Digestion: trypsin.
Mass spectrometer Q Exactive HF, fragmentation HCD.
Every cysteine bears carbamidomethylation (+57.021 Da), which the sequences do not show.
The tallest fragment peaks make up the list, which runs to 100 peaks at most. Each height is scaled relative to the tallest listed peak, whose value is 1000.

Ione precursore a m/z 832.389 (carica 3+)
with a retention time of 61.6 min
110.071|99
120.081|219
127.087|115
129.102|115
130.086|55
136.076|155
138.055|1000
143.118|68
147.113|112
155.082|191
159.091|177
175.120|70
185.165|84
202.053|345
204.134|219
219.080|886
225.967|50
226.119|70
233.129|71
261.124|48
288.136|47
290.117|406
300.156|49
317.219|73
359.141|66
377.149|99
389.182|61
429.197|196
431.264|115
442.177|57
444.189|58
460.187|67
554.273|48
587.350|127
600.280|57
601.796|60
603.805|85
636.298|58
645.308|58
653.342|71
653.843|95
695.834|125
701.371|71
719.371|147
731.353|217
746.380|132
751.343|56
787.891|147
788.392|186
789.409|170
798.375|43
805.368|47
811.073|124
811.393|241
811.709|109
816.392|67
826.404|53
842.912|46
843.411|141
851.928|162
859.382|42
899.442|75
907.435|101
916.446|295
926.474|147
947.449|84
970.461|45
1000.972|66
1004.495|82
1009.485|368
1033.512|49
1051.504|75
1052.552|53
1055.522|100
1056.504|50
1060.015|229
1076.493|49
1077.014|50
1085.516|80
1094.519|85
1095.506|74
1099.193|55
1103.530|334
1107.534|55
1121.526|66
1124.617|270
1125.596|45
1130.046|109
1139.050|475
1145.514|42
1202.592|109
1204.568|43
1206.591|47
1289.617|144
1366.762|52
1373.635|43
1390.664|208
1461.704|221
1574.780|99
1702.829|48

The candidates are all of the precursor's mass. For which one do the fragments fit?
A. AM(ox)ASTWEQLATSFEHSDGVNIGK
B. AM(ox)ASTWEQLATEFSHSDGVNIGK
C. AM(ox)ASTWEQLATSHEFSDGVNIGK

A, that is, AM(ox)ASTWEQLATSFEHSDGVNIGK.

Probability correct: 0.99
Peak assignments: 219.080 b2; 1139.050 y21 2+; 290.117 b3; 1009.485 y18 2+; 1103.530 y20 2+; 916.446 y17 2+; 1060.015 y19 2+; 1461.704 y14; 120.081 imm. F; 204.134 y2; 731.353 y14 2+; 1390.664 y13; 155.082 b2-CH4SO; 788.392 y15 2+ 13C; 159.091 imm. W; 789.409 y8; 851.928 y16 2+; 926.474 y9; 787.891 y15 2+; 1289.617 y12; 843.411 y16-NH3 2+; 587.350 y6; 695.834 y13 2+; 129.102 y1-H2O; 431.264 y4; 147.113 y1; 1130.046 y21-H2O 2+; 1202.592 y11; 907.435 y17-H2O 2+; 1055.522 y10; 110.071 imm. H; 377.149 b4; 1574.780 y15; 1094.519 y20-H2O 2+; 1051.504 y19-NH3 2+; 317.219 y3; 226.119 b3-CH4SO; 460.187 b5-H2O; 1000.972 y18-NH3 2+; 359.141 b4-H2O; 601.796 y11 2+; 645.308 y12 2+; 444.189 internal WEQ; 636.298 y12-H2O 2+; 600.280 b6-CH4SO; 130.086 y1-NH3; 1702.829 y16; 288.136 internal TW; 842.912 y16-H2O 2+; 970.461 b9-CH4SO; 1373.635 y13-NH3